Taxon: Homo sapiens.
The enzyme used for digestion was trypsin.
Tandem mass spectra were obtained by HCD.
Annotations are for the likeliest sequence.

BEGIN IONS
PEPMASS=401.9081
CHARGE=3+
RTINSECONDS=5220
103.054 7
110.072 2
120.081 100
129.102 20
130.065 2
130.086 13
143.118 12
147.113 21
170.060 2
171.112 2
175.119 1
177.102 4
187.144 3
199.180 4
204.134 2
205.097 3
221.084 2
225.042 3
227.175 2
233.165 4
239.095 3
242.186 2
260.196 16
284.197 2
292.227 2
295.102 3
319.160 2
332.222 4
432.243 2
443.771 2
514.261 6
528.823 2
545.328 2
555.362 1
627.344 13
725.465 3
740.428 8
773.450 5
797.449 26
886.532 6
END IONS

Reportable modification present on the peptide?
No, there is none to report.

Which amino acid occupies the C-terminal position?
That is lysine (K).

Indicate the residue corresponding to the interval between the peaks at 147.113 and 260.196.
Here the gap is 113.083, a match for leucine or isoleucine (L/I) with its residue mass of 113.084.

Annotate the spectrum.
- 147.113: y1
- 260.196: y2
- 773.450: y6
- 886.532: y7
- 443.771: y7^2
- 528.823: y9^2
- 205.097: b2
- 129.102: y1-H2O
- 130.086: y1-NH3
- 242.186: y2-H2O
- 177.102: a2
- 143.118: int(GI-CO)
- 171.112: int(GI)
- 199.180: int(II-CO)
- 227.175: int(II)
- 284.197: int(GII)
- 514.261: int(LRED)
- 120.081: F immonium

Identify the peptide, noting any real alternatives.
FGIILREDIK
Probability correct: 0.99
Next best: n/a

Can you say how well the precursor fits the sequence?
Computed m/z 401.9080, giving +0.1 ppm error.

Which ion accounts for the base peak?
m/z 120.081 is due to F immonium, that is, the immonium ion of phenylalanine.

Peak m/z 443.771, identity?
The peak at m/z 443.771 is y7^2: the last 7 residues (ILREDIK), charge 2+.